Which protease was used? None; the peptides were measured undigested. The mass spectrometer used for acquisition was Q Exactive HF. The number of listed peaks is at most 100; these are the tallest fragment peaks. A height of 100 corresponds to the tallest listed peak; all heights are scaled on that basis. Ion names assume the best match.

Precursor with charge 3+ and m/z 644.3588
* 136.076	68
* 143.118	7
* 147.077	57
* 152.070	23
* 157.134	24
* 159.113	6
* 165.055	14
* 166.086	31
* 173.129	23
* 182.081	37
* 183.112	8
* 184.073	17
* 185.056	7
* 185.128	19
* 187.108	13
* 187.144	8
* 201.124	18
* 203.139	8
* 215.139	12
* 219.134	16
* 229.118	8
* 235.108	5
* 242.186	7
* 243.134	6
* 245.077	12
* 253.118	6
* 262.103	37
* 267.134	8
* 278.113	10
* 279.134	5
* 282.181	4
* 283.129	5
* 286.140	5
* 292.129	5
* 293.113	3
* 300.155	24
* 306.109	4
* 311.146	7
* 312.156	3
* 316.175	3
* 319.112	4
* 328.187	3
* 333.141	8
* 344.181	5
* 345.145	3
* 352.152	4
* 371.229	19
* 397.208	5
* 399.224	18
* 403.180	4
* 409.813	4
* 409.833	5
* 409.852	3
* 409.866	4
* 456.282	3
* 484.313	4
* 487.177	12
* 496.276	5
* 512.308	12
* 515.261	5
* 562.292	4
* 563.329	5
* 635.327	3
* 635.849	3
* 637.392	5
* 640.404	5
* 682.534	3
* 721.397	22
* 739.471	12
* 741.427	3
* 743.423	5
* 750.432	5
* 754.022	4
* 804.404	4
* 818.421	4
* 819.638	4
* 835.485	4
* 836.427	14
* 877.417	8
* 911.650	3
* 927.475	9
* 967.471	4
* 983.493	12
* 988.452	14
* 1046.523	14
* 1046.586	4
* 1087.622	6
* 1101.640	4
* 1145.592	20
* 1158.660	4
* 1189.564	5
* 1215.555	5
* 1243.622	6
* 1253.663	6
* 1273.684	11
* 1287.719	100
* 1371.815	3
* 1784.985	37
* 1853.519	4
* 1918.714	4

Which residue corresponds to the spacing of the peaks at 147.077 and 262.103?
Observed difference: 115.026. Matching residue: aspartate (D). Residue mass: 115.027.

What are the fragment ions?
  147.077 y1 +Q
  262.103 y2 +D
  333.141 y3 +A
  185.128 b2 +LA
  300.155 b3 +D
  399.224 b4 +V
  512.308 b5 +L
  640.404 b6 +K
  739.471 b7 +V
  750.432 b13^2
  835.485 b15^2 +VA
  1784.985 b16 +D
  245.077 y2-NH3
  1046.523 y9-NH3
  741.427 b13-H2O^2
  157.134 a2
  371.229 a4
  484.313 a5
  286.140 int ADV
  328.187 int DVL
  456.282 int DVLK

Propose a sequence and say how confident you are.
LADVLKVEVFRQTVADQ, 99%